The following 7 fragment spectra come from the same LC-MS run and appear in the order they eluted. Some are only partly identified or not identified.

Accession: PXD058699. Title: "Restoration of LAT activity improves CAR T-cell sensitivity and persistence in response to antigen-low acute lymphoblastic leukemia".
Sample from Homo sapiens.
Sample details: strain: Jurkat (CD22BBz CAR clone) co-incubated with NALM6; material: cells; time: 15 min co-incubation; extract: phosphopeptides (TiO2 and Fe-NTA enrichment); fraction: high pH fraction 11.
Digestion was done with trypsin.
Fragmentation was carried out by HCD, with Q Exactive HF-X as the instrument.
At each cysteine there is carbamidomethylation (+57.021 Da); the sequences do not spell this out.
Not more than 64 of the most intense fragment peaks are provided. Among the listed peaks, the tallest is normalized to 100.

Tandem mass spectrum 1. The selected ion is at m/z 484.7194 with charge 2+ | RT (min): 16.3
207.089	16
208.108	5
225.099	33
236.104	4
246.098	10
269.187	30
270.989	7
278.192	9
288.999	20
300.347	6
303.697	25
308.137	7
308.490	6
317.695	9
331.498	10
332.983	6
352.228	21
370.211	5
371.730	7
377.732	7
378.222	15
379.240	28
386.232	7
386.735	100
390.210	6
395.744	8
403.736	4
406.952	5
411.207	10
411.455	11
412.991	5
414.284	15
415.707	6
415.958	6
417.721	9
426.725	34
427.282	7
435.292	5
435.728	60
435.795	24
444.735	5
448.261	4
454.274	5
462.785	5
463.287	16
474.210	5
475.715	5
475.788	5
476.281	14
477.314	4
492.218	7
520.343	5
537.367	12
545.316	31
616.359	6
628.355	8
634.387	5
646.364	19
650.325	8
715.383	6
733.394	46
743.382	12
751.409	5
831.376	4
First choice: HSTPS(ph)PTR(+6) [95%]
Calculated mass: 967.4220 Da; Explained intensity: 30%; Bond coverage: 3 of 7; Taxon: Homo sapiens
Ion assignments:
207.089	16	b2-18
208.108	5	n/a
225.099	33	b2
236.104	4	n/a
246.098	10	n/a
269.187	30	n/a
270.989	7	n/a
278.192	9	n/a
288.999	20	n/a
300.347	6	n/a
303.697	25	n/a
308.137	7	b3-18
308.490	6	n/a
317.695	9	n/a
331.498	10	n/a
332.983	6	n/a
352.228	21	n/a
370.211	5	n/a
371.730	7	n/a
377.732	7	n/a
378.222	15	n/a
379.240	28	y3
386.232	7	n/a
386.735	100	n/a
390.210	6	n/a
395.744	8	n/a
403.736	4	n/a
406.952	5	n/a
411.207	10	n/a
411.455	11	n/a
412.991	5	n/a
414.284	15	n/a
415.707	6	n/a
415.958	6	n/a
417.721	9	n/a
426.725	34	n/a
427.282	7	n/a
435.292	5	n/a
435.728	60	parent-98^2
435.795	24	n/a
444.735	5	n/a
448.261	4	y4-98
454.274	5	n/a
462.785	5	n/a
463.287	16	n/a
474.210	5	n/a
475.715	5	parent-18^2
475.788	5	n/a
476.281	14	n/a
477.314	4	n/a
492.218	7	b5-98
520.343	5	n/a
537.367	12	n/a
545.316	31	y5-98
616.359	6	n/a
628.355	8	n/a
634.387	5	n/a
646.364	19	y6-98
650.325	8	n/a
715.383	6	n/a
733.394	46	y7-98
743.382	12	n/a
751.409	5	n/a
831.376	4	y7

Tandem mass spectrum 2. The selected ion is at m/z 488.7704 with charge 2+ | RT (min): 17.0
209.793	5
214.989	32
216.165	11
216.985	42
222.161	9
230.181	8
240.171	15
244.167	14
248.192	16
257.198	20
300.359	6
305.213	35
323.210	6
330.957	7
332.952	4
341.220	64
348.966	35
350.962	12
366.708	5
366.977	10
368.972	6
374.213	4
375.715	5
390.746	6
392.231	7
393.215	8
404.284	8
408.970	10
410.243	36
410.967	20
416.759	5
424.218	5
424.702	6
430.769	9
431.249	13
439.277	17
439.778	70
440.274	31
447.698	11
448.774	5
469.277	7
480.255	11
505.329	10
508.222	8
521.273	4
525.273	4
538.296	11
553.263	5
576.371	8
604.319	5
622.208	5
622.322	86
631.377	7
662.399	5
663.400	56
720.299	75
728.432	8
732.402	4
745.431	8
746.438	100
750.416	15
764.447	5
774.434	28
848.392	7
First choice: K(+4)T(ph)SATVGPK(+4) [98%]
Calculated mass: 975.5242 Da; Explained intensity: 32%; Bond coverage: 6 of 8; Taxon: Homo sapiens
Ion assignments:
209.793	5	n/a
214.989	32	n/a
216.165	11	b2-98
216.985	42	n/a
222.161	9	n/a
230.181	8	y2-18
240.171	15	n/a
244.167	14	y5-18^2
248.192	16	y2
257.198	20	n/a
300.359	6	n/a
305.213	35	y3
323.210	6	n/a
330.957	7	n/a
332.952	4	n/a
341.220	64	n/a
348.966	35	n/a
350.962	12	n/a
366.708	5	n/a
366.977	10	n/a
368.972	6	n/a
374.213	4	n/a
375.715	5	n/a
390.746	6	n/a
392.231	7	n/a
393.215	8	n/a
404.284	8	y4
408.970	10	n/a
410.243	36	n/a
410.967	20	n/a
416.759	5	n/a
424.218	5	n/a
424.702	6	n/a
430.769	9	n/a
431.249	13	n/a
439.277	17	n/a
439.778	70	parent-98^2
440.274	31	n/a
447.698	11	n/a
448.774	5	n/a
469.277	7	n/a
480.255	11	parent-17^2
505.329	10	y5
508.222	8	n/a
521.273	4	n/a
525.273	4	n/a
538.296	11	n/a
553.263	5	n/a
576.371	8	y6
604.319	5	n/a
622.208	5	n/a
622.322	86	n/a
631.377	7	b7-98
662.399	5	n/a
663.400	56	y7
720.299	75	n/a
728.432	8	b8-98
732.402	4	n/a
745.431	8	n/a
746.438	100	y8-98
750.416	15	n/a
764.447	5	n/a
774.434	28	n/a
848.392	7	n/a

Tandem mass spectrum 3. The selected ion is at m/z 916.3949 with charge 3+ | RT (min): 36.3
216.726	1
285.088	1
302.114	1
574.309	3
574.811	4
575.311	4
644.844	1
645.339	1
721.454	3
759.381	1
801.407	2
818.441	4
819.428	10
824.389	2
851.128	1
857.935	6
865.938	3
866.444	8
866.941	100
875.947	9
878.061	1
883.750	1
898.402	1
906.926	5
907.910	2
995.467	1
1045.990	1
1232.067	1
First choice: WDEQTS(ph)NTK(+4)GDDDEESDEEAVK(+4)K(+4) [25%]; WDEQTSNTK(+4)GDDDEES(ph)DEEAVK(+4)K(+4) [25%]; WDEQTSNT(ph)K(+4)GDDDEESDEEAVK(+4)K(+4) [10%]
Ion assignments, assuming the first:
216.726	1	n/a
285.088	1	n/a
302.114	1	b2
574.309	3	n/a
574.811	4	n/a
575.311	4	n/a
644.844	1	n/a
645.339	1	n/a
721.454	3	n/a
759.381	1	n/a
801.407	2	n/a
818.441	4	n/a
819.428	10	n/a
824.389	2	n/a
851.128	1	n/a
857.935	6	n/a
865.938	3	n/a
866.444	8	n/a
866.941	100	n/a
875.947	9	n/a
878.061	1	n/a
883.750	1	n/a
898.402	1	n/a
906.926	5	n/a
907.910	2	n/a
995.467	1	y18-98^2
1045.990	1	y19-98^2
1232.067	1	y22-98^2

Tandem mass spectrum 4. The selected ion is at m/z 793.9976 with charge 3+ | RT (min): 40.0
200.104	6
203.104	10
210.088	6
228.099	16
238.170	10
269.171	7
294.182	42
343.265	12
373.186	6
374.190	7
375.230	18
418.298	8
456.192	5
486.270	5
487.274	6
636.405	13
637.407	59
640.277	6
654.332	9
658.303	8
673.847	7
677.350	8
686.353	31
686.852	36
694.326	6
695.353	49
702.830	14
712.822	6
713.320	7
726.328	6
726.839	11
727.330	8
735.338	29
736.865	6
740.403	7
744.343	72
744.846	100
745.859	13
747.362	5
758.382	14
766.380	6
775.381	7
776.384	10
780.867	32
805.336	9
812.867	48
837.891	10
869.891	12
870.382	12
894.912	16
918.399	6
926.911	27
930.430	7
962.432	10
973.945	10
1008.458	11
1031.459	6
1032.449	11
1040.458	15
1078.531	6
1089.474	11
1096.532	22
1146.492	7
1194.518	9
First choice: TTS(ph)SANNPNLM(ox)YQDECDR(+6)R(+6) [50%]; TTSS(ph)ANNPNLM(ox)YQDECDR(+6)R(+6) [40%]
Taxon: Homo sapiens
Ion assignments, assuming the first:
200.104	6	n/a
203.104	10	b2
210.088	6	n/a
228.099	16	n/a
238.170	10	n/a
269.171	7	n/a
294.182	42	n/a
343.265	12	y2
373.186	6	n/a
374.190	7	y5^2
375.230	18	n/a
418.298	8	n/a
456.192	5	n/a
486.270	5	n/a
487.274	6	n/a
636.405	13	n/a
637.407	59	n/a
640.277	6	n/a
654.332	9	n/a
658.303	8	n/a
673.847	7	n/a
677.350	8	n/a
686.353	31	n/a
686.852	36	n/a
694.326	6	n/a
695.353	49	n/a
702.830	14	n/a
712.822	6	n/a
713.320	7	n/a
726.328	6	n/a
726.839	11	n/a
727.330	8	n/a
735.338	29	n/a
736.865	6	n/a
740.403	7	n/a
744.343	72	n/a
744.846	100	n/a
745.859	13	n/a
747.362	5	y5
758.382	14	n/a
766.380	6	n/a
775.381	7	n/a
776.384	10	n/a
780.867	32	y12-64^2
805.336	9	n/a
812.867	48	y12^2
837.891	10	y13-64^2
869.891	12	y13^2
870.382	12	n/a
894.912	16	y14-64^2
918.399	6	y14-17^2
926.911	27	y14^2
930.430	7	y15-64^2
962.432	10	y15^2
973.945	10	n/a
1008.458	11	n/a
1031.459	6	n/a
1032.449	11	n/a
1040.458	15	y17-98^2
1078.531	6	n/a
1089.474	11	n/a
1096.532	22	n/a
1146.492	7	n/a
1194.518	9	n/a

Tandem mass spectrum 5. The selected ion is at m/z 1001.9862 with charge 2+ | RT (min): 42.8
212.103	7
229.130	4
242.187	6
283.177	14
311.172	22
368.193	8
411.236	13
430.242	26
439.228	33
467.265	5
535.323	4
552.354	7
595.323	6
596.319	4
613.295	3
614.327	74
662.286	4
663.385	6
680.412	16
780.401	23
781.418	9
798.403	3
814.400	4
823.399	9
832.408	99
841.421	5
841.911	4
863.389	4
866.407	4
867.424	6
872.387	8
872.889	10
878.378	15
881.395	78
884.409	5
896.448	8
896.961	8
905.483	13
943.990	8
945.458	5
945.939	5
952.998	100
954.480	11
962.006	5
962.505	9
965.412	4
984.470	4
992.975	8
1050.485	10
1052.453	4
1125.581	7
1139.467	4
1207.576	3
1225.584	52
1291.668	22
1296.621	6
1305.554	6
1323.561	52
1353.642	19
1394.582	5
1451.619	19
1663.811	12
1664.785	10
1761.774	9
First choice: LKPGGVGAPSSSSPS(ph)PSPSAR [98%]
Calculated mass: 2001.9521 Da; Explained intensity: 85%; Bond coverage: 11 of 20; Taxon: Homo sapiens
Ion assignments:
212.103	7	internal PGG
229.130	4	y2-17
242.187	6	b2
283.177	14	internal KPG
311.172	22	internal PGGV
368.193	8	internal PGGVG
411.236	13	n/a
430.242	26	y4
439.228	33	internal PGGVGA
467.265	5	b11-18^2
535.323	4	b6-17
552.354	7	b6
595.323	6	n/a
596.319	4	y6-18
613.295	3	y13-98^2
614.327	74	y6
662.286	4	y13^2
663.385	6	b8-17
680.412	16	b8
780.401	23	y8-98
781.418	9	n/a
798.403	3	n/a
814.400	4	n/a
823.399	9	n/a
832.408	99	y19-98^2
841.421	5	n/a
841.911	4	n/a
863.389	4	n/a
866.407	4	n/a
867.424	6	y9-98
872.387	8	y19-18^2
872.889	10	y19-17^2
878.378	15	y8
881.395	78	y19^2
884.409	5	n/a
896.448	8	y20-98^2
896.961	8	n/a
905.483	13	n/a
943.990	8	n/a
945.458	5	y20^2
945.939	5	n/a
952.998	100	parent-98^2
954.480	11	y10-98
962.006	5	n/a
962.505	9	n/a
965.412	4	y9
984.470	4	n/a
992.975	8	parent-18^2
1050.485	10	n/a
1052.453	4	y10
1125.581	7	b13
1139.467	4	y11
1207.576	3	n/a
1225.584	52	y13-98
1291.668	22	b15-98
1296.621	6	y14-98
1305.554	6	y13-18
1323.561	52	y13
1353.642	19	y15-98
1394.582	5	y14
1451.619	19	y15
1663.811	12	y19-98
1664.785	10	n/a
1761.774	9	y19

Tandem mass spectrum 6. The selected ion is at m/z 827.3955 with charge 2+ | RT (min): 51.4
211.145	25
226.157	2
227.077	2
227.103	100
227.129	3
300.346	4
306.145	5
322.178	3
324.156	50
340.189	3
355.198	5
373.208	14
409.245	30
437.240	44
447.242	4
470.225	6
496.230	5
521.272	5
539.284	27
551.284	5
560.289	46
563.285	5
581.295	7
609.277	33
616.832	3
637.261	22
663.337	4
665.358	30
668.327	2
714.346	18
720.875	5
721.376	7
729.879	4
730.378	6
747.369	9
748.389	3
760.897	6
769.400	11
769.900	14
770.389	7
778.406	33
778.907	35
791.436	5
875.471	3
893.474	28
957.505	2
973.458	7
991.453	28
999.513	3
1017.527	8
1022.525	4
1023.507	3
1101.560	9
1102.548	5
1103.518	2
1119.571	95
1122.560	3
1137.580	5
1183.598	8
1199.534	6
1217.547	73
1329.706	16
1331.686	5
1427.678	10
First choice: PEPIPEPKEPS(ph)PEK [99%]
Calculated mass: 1652.7699 Da; Explained intensity: 86%; Bond coverage: 6 of 13; Taxon: Homo sapiens
Ion assignments:
211.145	25	internal PI
226.157	2	internal PK
227.077	2	n/a
227.103	100	b2
227.129	3	n/a
300.346	4	n/a
306.145	5	b3-18
322.178	3	internal EPI-18
324.156	50	b3
340.189	3	internal EPI
355.198	5	y3-18
373.208	14	y3
409.245	30	a4
437.240	44	b4
447.242	4	y8-98^2
470.225	6	n/a
496.230	5	y8^2
521.272	5	n/a
539.284	27	y5-98
551.284	5	n/a
560.289	46	y10-98^2
563.285	5	n/a
581.295	7	internal PEPKE
609.277	33	y10^2
616.832	3	y11-98^2
637.261	22	y5
663.337	4	b6
665.358	30	y12-98^2
668.327	2	y6-98
714.346	18	y12^2
720.875	5	n/a
721.376	7	n/a
729.879	4	y13-98^2
730.378	6	y13-98^2 M+1
747.369	9	n/a
748.389	3	n/a
760.897	6	n/a
769.400	11	n/a
769.900	14	n/a
770.389	7	n/a
778.406	33	parent-98^2
778.907	35	parent-98^2 M+1
791.436	5	n/a
875.471	3	n/a
893.474	28	y8-98
957.505	2	n/a
973.458	7	n/a
991.453	28	y8
999.513	3	b9-18
1017.527	8	b9
1022.525	4	y9-98
1023.507	3	n/a
1101.560	9	n/a
1102.548	5	n/a
1103.518	2	n/a
1119.571	95	y10-98
1122.560	3	n/a
1137.580	5	n/a
1183.598	8	b11-98
1199.534	6	y10-18
1217.547	73	y10
1329.706	16	y12-98
1331.686	5	n/a
1427.678	10	y12

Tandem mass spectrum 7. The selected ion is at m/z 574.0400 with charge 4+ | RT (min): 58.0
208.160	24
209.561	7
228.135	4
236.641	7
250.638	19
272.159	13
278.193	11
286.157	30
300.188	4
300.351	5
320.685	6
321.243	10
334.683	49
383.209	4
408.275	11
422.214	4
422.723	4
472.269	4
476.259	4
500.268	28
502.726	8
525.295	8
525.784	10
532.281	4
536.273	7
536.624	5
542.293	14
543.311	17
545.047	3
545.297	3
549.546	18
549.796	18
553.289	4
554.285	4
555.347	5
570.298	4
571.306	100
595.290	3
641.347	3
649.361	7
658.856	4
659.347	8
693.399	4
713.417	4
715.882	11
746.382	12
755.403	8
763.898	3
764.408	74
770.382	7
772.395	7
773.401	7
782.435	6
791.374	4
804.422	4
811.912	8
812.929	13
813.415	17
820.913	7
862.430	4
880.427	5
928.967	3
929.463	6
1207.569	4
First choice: HR(+6)AEAPPLER(+6)EDS(ph)GTFSLGK(+4) [95%]
Calculated mass: 2292.1240 Da; Explained intensity: 66%; Bond coverage: 10 of 19; Taxon: Homo sapiens
Ion assignments:
208.160	24	y2
209.561	7	n/a
228.135	4	n/a
236.641	7	n/a
250.638	19	b4^2
272.159	13	n/a
278.193	11	n/a
286.157	30	b5^2
300.188	4	b2
300.351	5	n/a
320.685	6	n/a
321.243	10	y3
334.683	49	b6^2
383.209	4	b7^2
408.275	11	y4
422.214	4	n/a
422.723	4	n/a
472.269	4	a4
476.259	4	n/a
500.268	28	b4
502.726	8	n/a
525.295	8	n/a
525.784	10	n/a
532.281	4	n/a
536.273	7	n/a
536.624	5	n/a
542.293	14	n/a
543.311	17	a5
545.047	3	n/a
545.297	3	n/a
549.546	18	parent-98^4
549.796	18	parent-98^4 M+1
553.289	4	b5-18
554.285	4	n/a
555.347	5	y5
570.298	4	n/a
571.306	100	b5
595.290	3	n/a
641.347	3	b11-17^2
649.361	7	n/a
658.856	4	n/a
659.347	8	n/a
693.399	4	n/a
713.417	4	y7
715.882	11	y13-98^2
746.382	12	internal PLER(+6)ED
755.403	8	n/a
763.898	3	n/a
764.408	74	y14-98^2
770.382	7	n/a
772.395	7	n/a
773.401	7	n/a
782.435	6	y8-98
791.374	4	n/a
804.422	4	n/a
811.912	8	n/a
812.929	13	y15-98^2
813.415	17	n/a
820.913	7	b15-98^2
862.430	4	n/a
880.427	5	n/a
928.967	3	n/a
929.463	6	n/a
1207.569	4	n/a